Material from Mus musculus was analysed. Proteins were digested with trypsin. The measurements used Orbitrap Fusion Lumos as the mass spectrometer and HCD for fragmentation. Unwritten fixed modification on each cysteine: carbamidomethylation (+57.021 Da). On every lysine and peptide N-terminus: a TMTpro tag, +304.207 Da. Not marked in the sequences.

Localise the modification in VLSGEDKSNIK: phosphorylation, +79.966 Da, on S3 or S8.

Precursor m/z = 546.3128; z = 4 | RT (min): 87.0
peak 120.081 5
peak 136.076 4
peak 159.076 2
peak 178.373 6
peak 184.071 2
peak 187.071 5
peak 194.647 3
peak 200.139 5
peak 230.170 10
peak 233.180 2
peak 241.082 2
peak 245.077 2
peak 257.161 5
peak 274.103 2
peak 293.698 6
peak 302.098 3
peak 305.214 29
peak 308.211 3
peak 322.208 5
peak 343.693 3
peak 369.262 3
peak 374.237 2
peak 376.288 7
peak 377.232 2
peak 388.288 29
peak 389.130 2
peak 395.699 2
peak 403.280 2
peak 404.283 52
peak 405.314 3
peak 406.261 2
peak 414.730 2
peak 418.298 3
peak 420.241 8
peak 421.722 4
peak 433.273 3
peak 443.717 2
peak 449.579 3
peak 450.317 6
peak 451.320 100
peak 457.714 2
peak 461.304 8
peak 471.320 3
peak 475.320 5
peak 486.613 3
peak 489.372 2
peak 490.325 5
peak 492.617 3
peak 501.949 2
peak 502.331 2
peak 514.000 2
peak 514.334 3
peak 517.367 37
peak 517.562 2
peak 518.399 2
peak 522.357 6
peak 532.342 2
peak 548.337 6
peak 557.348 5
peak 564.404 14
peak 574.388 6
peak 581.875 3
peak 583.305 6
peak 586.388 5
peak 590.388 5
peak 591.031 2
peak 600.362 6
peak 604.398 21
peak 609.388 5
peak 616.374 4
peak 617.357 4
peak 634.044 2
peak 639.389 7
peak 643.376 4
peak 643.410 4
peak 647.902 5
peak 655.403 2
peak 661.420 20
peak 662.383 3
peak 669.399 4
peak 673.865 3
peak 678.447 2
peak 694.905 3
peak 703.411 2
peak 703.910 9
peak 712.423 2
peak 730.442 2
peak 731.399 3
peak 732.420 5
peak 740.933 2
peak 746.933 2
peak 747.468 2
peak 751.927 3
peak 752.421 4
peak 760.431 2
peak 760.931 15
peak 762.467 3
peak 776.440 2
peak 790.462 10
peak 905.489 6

The modification is located at S8, i.e. VLSGEDKS[+79.9663]NIK. S8 fits b3 at 604.398, b5 at 790.462 and b6 at 905.489; the alternative, S3, fails to.

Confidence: 99%
Identified fragments: int GE-CO 159.076 | int GE 187.071 | int ED 245.077 | int SGE 274.103 | int GED 302.098 | tag ion 305.214 | y4-H3PO4++ 374.237 | a1 376.288 | int SGED 389.130 | b1 404.283 | y1 451.320 | a2 489.372 | b2 517.367 | int DK 548.337 | y2 564.404 | b3-H2O 586.388 | y5-H3PO4++ 590.388 | b3 604.398 | b4-H2O 643.410 | y6-H3PO4++ 647.902 | b4 661.420 | b7++ 669.399 | y3 678.447 | b8-H3PO4++ 703.910 | y7-H3PO4++ 712.423 | y8-H3PO4++ 740.933 | y4-H3PO4 747.468 | b9-H3PO4++ 760.931 | a5 762.467 | b5 790.462 | b6 905.489